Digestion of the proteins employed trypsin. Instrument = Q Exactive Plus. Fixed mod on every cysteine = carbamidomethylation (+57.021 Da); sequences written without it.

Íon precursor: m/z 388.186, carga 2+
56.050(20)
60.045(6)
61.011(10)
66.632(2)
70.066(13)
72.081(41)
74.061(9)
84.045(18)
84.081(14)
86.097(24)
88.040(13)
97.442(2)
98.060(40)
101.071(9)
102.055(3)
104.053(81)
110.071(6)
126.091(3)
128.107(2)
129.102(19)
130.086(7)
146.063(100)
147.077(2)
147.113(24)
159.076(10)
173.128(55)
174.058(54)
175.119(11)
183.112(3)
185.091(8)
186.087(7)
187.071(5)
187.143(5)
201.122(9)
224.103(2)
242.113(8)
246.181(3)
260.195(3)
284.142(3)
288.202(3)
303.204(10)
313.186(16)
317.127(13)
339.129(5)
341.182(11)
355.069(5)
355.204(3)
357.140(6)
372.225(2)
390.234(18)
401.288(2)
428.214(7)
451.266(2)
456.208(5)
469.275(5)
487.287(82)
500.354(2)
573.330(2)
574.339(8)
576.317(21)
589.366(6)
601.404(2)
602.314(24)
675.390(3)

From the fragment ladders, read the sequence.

The precursor m/z of 388.186 at charge 2+ translates to a neutral mass of 774.357 Da.

y ladder (C-terminus first), start = water + proton (19.018):
y1 147.113: +128.095 = K
y2 246.181: +99.068 = V
y3 303.204: +57.023 = G
y4 390.234: +87.030 = S
y5 487.287: +97.053 = P
y6 602.314: +115.027 = D
From the end of the y ladder to the whole peptide (MH+): 173.05 = M with the terminal +42.01

Matched peptide: [Acetyl]-MDPSGVK. Calculated mass: 774.358 Da.

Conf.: very high
Peak labels: {"immonium S": 60.045, "immonium P": 70.066, "immonium V": 72.081, "immonium K-17": 84.081, "immonium D": 88.040, "immonium M": 104.053, "y1-18": 129.102, "y1-17": 130.086, "a1": 146.063, "y1": 147.113, "b1": 174.058, "int(PS)": 185.091, "int(PSG-18)": 224.103, "int(PSG)": 242.113, "y2": 246.181, "y3": 303.204, "int(PSGV)": 341.182, "int(DPSG)": 357.140, "y4-18": 372.225, "y4": 390.234, "y5-18": 469.275, "y5": 487.287, "y6": 602.314}